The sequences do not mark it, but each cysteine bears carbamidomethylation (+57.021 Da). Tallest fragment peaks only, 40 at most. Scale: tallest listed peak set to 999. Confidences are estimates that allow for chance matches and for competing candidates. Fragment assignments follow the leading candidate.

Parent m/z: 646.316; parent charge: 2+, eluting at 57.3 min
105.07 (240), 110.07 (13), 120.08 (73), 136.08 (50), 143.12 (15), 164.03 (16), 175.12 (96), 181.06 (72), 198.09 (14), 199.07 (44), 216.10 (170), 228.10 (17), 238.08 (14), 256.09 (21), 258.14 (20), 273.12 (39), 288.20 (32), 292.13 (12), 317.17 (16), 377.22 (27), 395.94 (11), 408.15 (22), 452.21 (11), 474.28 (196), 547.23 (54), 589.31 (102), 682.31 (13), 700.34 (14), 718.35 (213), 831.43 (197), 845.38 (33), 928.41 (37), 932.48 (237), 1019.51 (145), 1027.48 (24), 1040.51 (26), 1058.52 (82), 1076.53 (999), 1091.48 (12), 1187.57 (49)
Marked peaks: y1+ (175.12), b2-H2O+ (198.09), b2-NH3+ (199.07), b2+ (216.10), b3-NH3+ (256.09), b3+ (273.12), y2+ (288.20), y3+ (474.28), y4+ (589.31), y5-H2O+ (700.34), y5+ (718.35), y6+ (831.43), y7+ (932.48), y8+ (1019.51), y9-H2O+ (1058.52), y9+ (1076.53), y10-NH3+ (1187.57)
Suggested sequence: SQGSTLEDWIR
Est. probability: 99%
Alternative assignments: none in contention
Modifications: none; Monoisotopic mass: 1290.6204 Da; Share of listed intensity explained: 76%; Bonds covered: 9 of 10; Organism: Schistosoma mansoni; Neutral mass: 1290.617 Da

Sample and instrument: Source species: Schistosoma mansoni. Sample conditions: material: esophageal fragment of adult worm; time: adult, 45 days after mouse infection. The proteins underwent trypsin digestion. Recorded on Q Exactive HF.